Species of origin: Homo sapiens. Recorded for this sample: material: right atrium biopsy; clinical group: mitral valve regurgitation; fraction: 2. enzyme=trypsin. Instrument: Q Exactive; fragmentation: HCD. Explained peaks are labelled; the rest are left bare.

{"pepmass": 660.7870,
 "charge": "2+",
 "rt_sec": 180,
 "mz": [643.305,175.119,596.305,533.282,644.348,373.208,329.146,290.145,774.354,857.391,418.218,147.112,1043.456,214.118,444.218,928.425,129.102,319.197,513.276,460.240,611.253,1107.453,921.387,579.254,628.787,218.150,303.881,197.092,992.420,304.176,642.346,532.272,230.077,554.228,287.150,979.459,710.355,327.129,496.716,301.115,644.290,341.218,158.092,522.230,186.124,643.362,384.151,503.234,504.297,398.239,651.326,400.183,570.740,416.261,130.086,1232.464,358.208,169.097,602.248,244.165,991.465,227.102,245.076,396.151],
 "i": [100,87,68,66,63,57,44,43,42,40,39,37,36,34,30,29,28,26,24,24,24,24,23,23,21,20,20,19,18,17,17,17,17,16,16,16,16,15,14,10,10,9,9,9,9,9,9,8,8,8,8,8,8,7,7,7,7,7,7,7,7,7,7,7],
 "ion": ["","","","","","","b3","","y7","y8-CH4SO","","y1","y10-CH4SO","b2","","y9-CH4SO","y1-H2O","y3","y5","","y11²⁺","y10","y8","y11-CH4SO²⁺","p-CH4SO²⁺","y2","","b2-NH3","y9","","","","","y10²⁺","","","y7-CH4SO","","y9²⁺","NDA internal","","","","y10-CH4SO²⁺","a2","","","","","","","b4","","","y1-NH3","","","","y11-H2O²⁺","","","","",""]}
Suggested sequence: VNDAM[+15.9949]NM[+15.9949]GHTAK (prob. 99%)
Mods: oxidation on M5 and oxidation on M7
Theoretical neutral mass: 1319.5598 Da
Error: -0.3 ppm
Share of listed intensity explained: 41%
Bonds covered: 9 of 11
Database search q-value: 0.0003
Neutral mass: 1319.559 Da
Stretches of unproven order: N6-M7, G8-H9